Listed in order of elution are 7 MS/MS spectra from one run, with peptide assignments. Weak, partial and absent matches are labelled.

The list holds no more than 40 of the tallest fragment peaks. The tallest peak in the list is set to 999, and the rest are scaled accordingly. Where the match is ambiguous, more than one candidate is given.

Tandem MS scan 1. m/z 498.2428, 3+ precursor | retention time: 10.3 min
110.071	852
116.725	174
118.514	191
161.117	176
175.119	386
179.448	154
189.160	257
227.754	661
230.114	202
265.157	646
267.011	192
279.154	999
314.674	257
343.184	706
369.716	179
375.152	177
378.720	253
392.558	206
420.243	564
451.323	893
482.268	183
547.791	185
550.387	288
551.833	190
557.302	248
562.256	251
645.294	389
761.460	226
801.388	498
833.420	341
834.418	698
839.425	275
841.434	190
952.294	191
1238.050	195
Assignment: (tmtpro)-DHAGVM(ox)GESNR
How sure: 70%
Not ruled out: none found
Interpreted peaks:
| m/z | ion |
|---|---|
| 110.071 | imm H |
| 175.119 | y1 |
| 279.154 | b2(2+) |
| 314.674 | b3(2+) |
| 343.184 | b4(2+) |
| 420.243 | b1 |
| 557.302 | b2 |
| 562.256 | y5 |
| 645.294 | y6-64 |
| 801.388 | y8-64 |

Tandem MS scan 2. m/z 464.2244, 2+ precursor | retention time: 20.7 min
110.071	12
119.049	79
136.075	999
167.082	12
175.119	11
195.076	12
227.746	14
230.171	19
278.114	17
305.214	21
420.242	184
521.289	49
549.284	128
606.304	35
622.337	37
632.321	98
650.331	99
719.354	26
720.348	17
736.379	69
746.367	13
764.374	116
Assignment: unknown

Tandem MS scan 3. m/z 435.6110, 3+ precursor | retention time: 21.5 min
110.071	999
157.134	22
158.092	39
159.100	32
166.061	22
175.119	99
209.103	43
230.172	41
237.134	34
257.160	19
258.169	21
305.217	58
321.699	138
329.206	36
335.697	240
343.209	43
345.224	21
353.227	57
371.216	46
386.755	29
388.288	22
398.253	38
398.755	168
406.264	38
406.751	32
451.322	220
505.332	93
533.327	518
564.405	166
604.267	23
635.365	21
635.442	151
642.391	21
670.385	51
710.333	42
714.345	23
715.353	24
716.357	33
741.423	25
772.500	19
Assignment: unknown

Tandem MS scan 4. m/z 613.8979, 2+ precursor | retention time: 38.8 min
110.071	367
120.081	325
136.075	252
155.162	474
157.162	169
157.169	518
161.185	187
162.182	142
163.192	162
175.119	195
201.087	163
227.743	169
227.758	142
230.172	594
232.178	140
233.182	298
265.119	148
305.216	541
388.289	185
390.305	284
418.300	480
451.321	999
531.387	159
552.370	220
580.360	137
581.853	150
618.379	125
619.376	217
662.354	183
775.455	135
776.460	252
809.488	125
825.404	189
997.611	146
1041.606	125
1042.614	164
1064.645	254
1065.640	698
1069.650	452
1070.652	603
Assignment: unassigned

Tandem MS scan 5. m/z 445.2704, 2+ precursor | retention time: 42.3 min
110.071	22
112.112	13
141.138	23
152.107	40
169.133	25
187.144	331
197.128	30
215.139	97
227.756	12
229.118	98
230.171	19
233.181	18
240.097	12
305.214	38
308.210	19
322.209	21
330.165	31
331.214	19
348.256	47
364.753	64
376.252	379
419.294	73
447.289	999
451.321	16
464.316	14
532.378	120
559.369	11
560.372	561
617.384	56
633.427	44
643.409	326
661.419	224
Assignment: no reliable match

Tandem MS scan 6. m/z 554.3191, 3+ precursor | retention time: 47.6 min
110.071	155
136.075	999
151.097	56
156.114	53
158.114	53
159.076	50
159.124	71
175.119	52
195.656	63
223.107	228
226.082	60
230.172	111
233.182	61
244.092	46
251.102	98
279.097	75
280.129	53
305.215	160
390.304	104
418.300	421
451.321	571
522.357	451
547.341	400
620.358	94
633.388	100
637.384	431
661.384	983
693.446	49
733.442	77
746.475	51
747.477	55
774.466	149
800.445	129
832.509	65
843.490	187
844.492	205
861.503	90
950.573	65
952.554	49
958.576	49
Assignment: (tmtpro)-IENLSYDAK(tmtpro)
How sure: 99%
Not ruled out: none found
Formula: C62[13C]14H123N13[15N]4O23
Theoretical neutral mass: 1659.9329 Da
Protein: Sacsin (SACS, Q9NZJ4)
Location: 3485-3493
Interpreted peaks:
| m/z | ion |
|---|---|
| 136.075 | imm Y |
| 223.107 | int SY-28 |
| 226.082 | int EN-18 |
| 244.092 | int EN |
| 251.102 | int SY |
| 279.097 | int YD |
| 305.215 | whole tag |
| 390.304 | a1 |
| 418.300 | b1 |
| 451.321 | y1 |
| 522.357 | y2 |
| 547.341 | b2 |
| 620.358 | y3-17 |
| 633.388 | a3 |
| 637.384 | y3 |
| 661.384 | b3 |
| 746.475 | a4 |
| 774.466 | b4 |
| 800.445 | y4 |
| 843.490 | b5-18 |
| 861.503 | b5 |

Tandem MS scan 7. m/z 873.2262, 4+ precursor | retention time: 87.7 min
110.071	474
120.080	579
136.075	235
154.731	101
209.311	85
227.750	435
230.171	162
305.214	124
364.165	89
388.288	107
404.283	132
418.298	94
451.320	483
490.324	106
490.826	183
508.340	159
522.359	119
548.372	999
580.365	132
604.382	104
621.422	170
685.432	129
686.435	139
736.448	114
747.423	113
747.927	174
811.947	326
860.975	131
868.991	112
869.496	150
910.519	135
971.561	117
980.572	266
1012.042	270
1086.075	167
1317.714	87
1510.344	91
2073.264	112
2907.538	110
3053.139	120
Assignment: none found

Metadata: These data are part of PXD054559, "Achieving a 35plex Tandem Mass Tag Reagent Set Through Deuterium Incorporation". The material is from Homo sapiens. Sample conditions: material: cells. Proteins were subjected to digestion with trypsin. The technique used to fragment the peptides was HCD.